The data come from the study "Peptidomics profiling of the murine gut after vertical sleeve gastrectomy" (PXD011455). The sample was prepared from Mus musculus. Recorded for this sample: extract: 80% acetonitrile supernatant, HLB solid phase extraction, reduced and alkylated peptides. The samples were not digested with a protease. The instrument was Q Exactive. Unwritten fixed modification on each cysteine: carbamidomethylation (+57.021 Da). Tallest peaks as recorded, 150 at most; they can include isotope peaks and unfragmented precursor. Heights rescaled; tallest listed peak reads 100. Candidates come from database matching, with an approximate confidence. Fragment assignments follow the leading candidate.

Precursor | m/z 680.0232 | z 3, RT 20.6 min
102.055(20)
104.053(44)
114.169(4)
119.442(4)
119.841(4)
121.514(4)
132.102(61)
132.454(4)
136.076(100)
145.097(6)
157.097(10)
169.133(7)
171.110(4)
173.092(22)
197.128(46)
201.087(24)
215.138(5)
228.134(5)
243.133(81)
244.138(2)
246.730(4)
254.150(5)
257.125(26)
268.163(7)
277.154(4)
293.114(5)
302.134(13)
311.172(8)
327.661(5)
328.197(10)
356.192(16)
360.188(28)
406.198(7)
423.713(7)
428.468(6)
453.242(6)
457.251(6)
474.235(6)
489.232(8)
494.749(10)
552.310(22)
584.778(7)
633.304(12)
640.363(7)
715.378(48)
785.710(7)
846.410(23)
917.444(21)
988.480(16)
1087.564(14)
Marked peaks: {"136.08": "immonium Y", "243.13": "y2-H2O", "132.10": "y1", "715.38": "b8", "197.13": "internal PV", "104.05": "immonium M", "360.19": "internal PVY", "257.13": "internal GAGA", "201.09": "internal AE", "846.41": "b9", "552.31": "b7", "173.09": "internal TA", "917.44": "b10", "102.06": "immonium E", "988.48": "b11", "356.19": "b5", "1087.56": "b12", "302.13": "internal TAE", "633.30": "internal PVYMAA", "157.10": "b2", "328.20": "a5", "268.16": "internal APV", "169.13": "internal PV-CO", "406.20": "internal LEY", "453.24": "b6", "145.10": "internal TA-CO", "215.14": "internal LT", "228.13": "b3", "293.11": "internal EY", "277.15": "internal YL", "244.14": "y2-H2O isotope"}
Match: VGAGAPVYMAAVLEYLTAEI (prob. 0.99)
Modified residues: none
Chemical formula: C94H148N20O28S
Monoisotopic mass: 2037.0493 Da
Precursor mass error: -0.7 ppm